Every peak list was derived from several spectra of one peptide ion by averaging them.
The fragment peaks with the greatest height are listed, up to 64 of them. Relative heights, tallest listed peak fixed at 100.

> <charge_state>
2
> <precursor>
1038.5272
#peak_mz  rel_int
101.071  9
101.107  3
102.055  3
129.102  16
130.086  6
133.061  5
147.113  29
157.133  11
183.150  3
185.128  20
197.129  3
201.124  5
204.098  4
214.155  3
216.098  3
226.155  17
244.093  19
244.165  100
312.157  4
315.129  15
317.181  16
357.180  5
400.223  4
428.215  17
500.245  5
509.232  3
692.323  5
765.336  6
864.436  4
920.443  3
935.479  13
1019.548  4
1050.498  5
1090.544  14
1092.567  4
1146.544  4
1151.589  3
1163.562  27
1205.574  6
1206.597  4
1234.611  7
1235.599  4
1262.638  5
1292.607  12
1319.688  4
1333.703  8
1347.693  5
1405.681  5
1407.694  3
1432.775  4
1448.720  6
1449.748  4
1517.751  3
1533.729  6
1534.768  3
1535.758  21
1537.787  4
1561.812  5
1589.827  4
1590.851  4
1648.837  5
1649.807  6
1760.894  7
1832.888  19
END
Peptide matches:
  IADQISDAVLDAILEQDPK plus a sodium ion in place of a proton (+21.982 Da), site not determined (very strong, 99%)
From protein: S-adenosylmethionine synthase (metK, P0A817)
Protein's organism: Escherichia coli
Interpreted peaks: y2 244.165, y1 147.113, y14 1535.758, b2 185.128, b17 1832.888, int. DQ 244.093, y2-H2O 226.155, b4 428.215, y1-H2O 129.102, int. ADQ 315.129, y8 935.479, a2 157.133, Q immonium 101.071, y12 1333.703, y1-NH3 130.086, y13 1448.720, y15 1648.837, y9 1050.498, int. DQI 357.180, int. IS 201.124, a4 400.223, y7 864.436, y4 509.232, y14-H2O 1517.751, E immonium 102.055, K immonium 101.107, int. DQ-CO 216.098

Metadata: This sample is of Escherichia coli origin. How were the ions fragmented? By HCD.